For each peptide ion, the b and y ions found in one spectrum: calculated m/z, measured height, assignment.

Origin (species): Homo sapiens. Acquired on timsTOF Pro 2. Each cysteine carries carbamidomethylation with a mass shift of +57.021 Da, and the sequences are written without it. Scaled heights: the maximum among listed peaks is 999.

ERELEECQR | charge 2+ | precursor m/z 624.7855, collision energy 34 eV
286.151 999 b2
528.278 826 b4
592.251 662 y4
657.320 285 b5
721.293 632 y5
786.363 714 b6
834.377 866 y6
946.393 255 b7
963.420 642 y7
1074.452 184 b8

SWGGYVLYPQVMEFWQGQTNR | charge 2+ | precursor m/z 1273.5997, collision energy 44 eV
390.210 551 y3
575.290 640 y5
650.293 999 b6
703.348 512 y6
763.377 230 b7
889.427 474 y7
926.441 269 b8
1296.579 500 y10
1620.759 653 y13

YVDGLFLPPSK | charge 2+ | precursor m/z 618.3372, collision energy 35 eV
331.198 999 y3
428.250 749 y4
541.334 510 y5
695.340 250 b6
808.424 217 b7
973.535 521 y9

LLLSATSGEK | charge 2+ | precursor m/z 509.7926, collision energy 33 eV
333.177 823 y3
420.209 798 y4
521.257 487 y5
592.294 747 y6
679.326 999 y7
792.410 940 y8
905.494 495 y9

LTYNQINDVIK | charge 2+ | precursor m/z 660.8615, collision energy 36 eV
260.197 999 y2
474.292 662 y4
588.335 876 y5
701.419 685 y6
829.478 438 y7
847.431 359 b7
943.521 404 y8
1106.584 786 y9
1174.610 382 b10

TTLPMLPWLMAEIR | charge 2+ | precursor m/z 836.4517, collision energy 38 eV
413.239 240 b4
417.246 465 y3
544.280 318 b5
619.323 999 y5
657.364 945 b6
732.407 457 y6
918.487 380 y7
1015.539 798 y8
1128.623 418 y9
1259.664 101 y10
1356.717 294 y11

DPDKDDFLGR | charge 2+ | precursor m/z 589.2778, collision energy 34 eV
456.209 367 b4
492.293 417 y4
607.320 733 y5
722.347 999 y6
833.331 481 b7
850.442 510 y7
946.415 295 b8
965.469 402 y8

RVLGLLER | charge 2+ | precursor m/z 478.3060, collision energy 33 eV
369.261 700 b3
539.366 623 b5
587.351 999 y5
652.450 532 b6
700.435 869 y6
781.493 324 b7
799.504 454 y7

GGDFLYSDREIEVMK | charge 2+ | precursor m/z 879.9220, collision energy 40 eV
278.153 999 y2
377.222 973 y3
490.230 717 b5
619.348 423 y5
653.293 948 b6
1140.496 166 b10
1253.580 589 b11

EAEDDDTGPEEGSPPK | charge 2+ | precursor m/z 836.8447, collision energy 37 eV
341.218 478 y3
428.250 760 y4
445.157 957 b4
485.272 718 y5
560.183 859 b5
675.210 563 b6
776.258 619 b7
833.280 999 b8
840.410 619 y8
897.431 872 y9
998.479 886 y10
1113.506 703 y11
1188.417 464 b11
1332.471 591 b13
1343.560 352 y13